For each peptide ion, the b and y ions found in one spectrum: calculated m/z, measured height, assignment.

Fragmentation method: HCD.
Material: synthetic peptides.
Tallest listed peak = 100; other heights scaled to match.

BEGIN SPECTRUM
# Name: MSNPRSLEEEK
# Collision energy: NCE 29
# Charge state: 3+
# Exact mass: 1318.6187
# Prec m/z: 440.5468
# Product m/z	rel. int.	annotation
594.796	100	y10++
494.259	24	y8++
551.280	20	y9++
276.155	12	y2
147.113	11	y1
405.198	5	y3
219.080	4	b2
534.241	2	y4
734.357	2	y6
987.511	2	y8
END SPECTRUM

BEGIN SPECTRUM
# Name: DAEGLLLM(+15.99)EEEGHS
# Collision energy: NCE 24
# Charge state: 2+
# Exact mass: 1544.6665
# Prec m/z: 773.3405
# Product m/z	rel. int.	annotation
947.378	100	y8
1060.462	93	y9
834.293	83	y7
486.219	82	b5
599.304	58	b6
373.135	48	b4
187.071	40	b2
687.258	29	y6
316.114	28	b3
712.388	28	b7
1230.567	25	y11
680.308	22	y12++
429.173	20	y4
300.130	17	y3
558.215	14	y5
615.787	13	y11++
859.423	9	b8
1173.546	9	y10
530.734	8	y9++
587.276	6	y10++
243.109	5	y2
474.192	4	y8++
988.466	4	b9
106.050	3	y1
1117.508	3	b10
END SPECTRUM

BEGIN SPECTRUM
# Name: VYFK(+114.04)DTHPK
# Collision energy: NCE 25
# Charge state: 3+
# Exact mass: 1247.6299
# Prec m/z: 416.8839
# Product m/z	rel. int.	annotation
493.756	100	y7++
575.288	61	y8++
244.166	34	y2
597.299	21	y5
263.139	14	b2
420.222	13	y6++
839.437	12	y6
482.272	9	y4
241.640	5	y4++
381.224	3	y3
147.113	2	y1
986.505	2	y7
384.190	1	b5++
END SPECTRUM

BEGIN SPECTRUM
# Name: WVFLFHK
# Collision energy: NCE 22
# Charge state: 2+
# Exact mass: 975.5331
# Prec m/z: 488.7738
# Product m/z	rel. int.	annotation
691.393	100	y5
286.155	36	b2
790.461	15	y6
544.324	8	y4
431.240	5	y3
284.172	4	y2
433.223	4	b3
147.113	3	y1
830.435	3	b6
546.307	2	b4
346.200	1	y5++
END SPECTRUM

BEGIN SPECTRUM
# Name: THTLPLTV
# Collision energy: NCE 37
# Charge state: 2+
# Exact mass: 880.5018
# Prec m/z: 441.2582
# Product m/z	rel. int.	annotation
239.114	100	b2
340.162	66	b3
453.246	51	b4
118.086	49	y1
219.134	49	y2
110.071	15	imm(H)
550.298	11	b5
663.382	6	b6
275.653	2	b5++
END SPECTRUM

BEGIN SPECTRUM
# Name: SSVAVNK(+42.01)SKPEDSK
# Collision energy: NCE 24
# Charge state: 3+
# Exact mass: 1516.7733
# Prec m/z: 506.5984
# Product m/z	rel. int.	annotation
622.828	100	y11++
672.362	52	y12++
587.309	31	y10++
175.071	13	b2
537.775	12	y9++
234.145	11	y2
575.267	6	y5
274.140	5	b3
715.878	5	y13++
345.177	4	b4
790.394	2	y7
444.245	1	b5
480.753	1	y8++
703.362	1	y6
END SPECTRUM

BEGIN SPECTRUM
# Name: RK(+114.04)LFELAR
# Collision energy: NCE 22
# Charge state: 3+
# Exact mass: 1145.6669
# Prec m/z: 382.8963
# Product m/z	rel. int.	annotation
488.283	100	y4
359.240	82	y3
512.330	32	b3
635.351	30	y5
246.156	29	y2
330.203	19	b4++
318.179	16	y5++
659.399	15	b4
394.724	12	b5++
175.119	11	y1
256.669	11	b3++
788.441	10	b5
399.246	8	b2
180.124	4	y3++
451.266	3	b6++
200.127	2	b2++
244.645	1	y4++
748.435	1	y6
END SPECTRUM

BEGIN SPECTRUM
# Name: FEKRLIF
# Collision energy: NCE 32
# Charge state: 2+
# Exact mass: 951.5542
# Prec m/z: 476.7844
# Product m/z	rel. int.	annotation
676.450	100	y5
805.493	64	y6
166.086	55	y1
394.245	31	b6++
787.482	22	b6
403.250	21	y6++
674.398	21	b5
277.118	19	b2
548.355	19	y4
561.314	15	b4
338.729	9	y5++
337.703	7	b5++
279.170	5	y2
281.161	5	b4++
405.213	4	b3
END SPECTRUM

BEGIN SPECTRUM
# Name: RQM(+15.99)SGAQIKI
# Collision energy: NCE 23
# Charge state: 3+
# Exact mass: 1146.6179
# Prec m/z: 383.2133
# Product m/z	rel. int.	annotation
216.605	100	b3++
576.256	98	b5
260.197	69	y2
501.340	60	y4
572.377	60	y5
132.102	52	y1
373.281	52	y3
285.167	51	b2
432.202	49	b3
629.398	48	y6
647.293	37	b6
288.632	36	b5++
716.430	36	y7
260.121	30	b4++
888.436	28	b8
775.352	24	b7
324.150	15	b6++
286.692	14	y5++
251.173	11	y4++
END SPECTRUM

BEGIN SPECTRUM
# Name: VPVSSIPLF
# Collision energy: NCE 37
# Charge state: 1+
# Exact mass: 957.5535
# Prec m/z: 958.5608
# Product m/z	rel. int.	annotation
197.128	100	b2
296.197	32	b3
376.223	21	y3
383.229	20	b4
470.261	19	b5
279.170	14	y2
166.086	2	y1
489.307	2	y4
583.345	2	b6
END SPECTRUM

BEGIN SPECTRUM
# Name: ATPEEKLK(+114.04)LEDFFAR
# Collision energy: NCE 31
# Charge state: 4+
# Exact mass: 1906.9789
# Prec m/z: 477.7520
# Product m/z	rel. int.	annotation
579.305	100	y13+++
393.224	47	y3
173.092	31	b2
246.156	31	y2
540.293	22	y4
655.320	22	y5
819.928	22	y12++
755.407	16	y11++
784.362	16	y6
175.119	12	y1
897.446	11	y7
570.296	7	y8++
656.325	7	b6
690.885	6	y10++
197.116	5	y3++
270.650	3	y4++
1139.584	3	y8
626.838	2	y9++
627.340	2	b10++
380.533	1	y8+++
612.988	1	y14+++
1252.668	1	y9
1253.674	1	b10
END SPECTRUM

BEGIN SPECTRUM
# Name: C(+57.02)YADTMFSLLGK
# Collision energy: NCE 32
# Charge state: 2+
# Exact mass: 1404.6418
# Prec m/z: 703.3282
# Product m/z	rel. int.	annotation
1082.555	100	y10
324.101	70	b2
1011.518	56	y9
204.134	52	y2
395.138	51	b3
317.218	45	y3
664.403	35	y6
896.491	33	y8
517.334	30	y5
795.443	25	y7
147.113	22	y1
430.302	21	y4
1245.618	10	y11
510.165	9	b4
END SPECTRUM